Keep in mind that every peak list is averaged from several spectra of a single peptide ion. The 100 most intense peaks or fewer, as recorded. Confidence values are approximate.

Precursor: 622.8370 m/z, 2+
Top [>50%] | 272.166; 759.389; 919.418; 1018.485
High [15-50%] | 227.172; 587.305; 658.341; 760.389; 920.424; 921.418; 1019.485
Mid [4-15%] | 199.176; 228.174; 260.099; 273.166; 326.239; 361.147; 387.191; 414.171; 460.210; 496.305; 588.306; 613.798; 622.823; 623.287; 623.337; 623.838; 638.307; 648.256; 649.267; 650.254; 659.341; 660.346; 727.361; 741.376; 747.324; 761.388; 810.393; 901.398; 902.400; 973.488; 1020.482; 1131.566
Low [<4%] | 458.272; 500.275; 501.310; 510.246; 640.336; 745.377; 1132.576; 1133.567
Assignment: LLVC(cam)TASLDPR (99%)
Molecular formula: C53H93N15O17S
Share of listed intensity explained: 89%
Stretches of unproven order: P10-R11
Assigned peaks: 199.18 a2; 227.17 b2; 228.17 b2 isotope; 260.10 internal-VC(cam); 272.17 y2; 273.17 y2 isotope; 326.24 b3; 361.15 internal-VC(cam)T; 387.19 y3; 460.21 y8++; 500.28 y4; 587.31 b5; 588.31 b5 isotope; 622.82 precursor++; 640.34 b6-H2O; 658.34 b6; 659.34 b6 isotope; 660.35 b6 2nd isotope; 727.36 b7-H2O; 741.38 y7-H2O; 745.38 b7; 759.39 y7; 760.39 y7 isotope; 761.39 y7 2nd isotope; 901.40 y8-H2O; 902.40 y8-H2O isotope; 919.42 y8; 920.42 y8 isotope; 921.42 y8 2nd isotope; 973.49 b9; 1018.49 y9; 1019.49 y9 isotope; 1020.48 y9 2nd isotope; 1131.57 y10; 1132.58 y10 isotope; 1133.57 y10 2nd isotope

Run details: The sample comes from Zea mays. The fragments were produced by CID.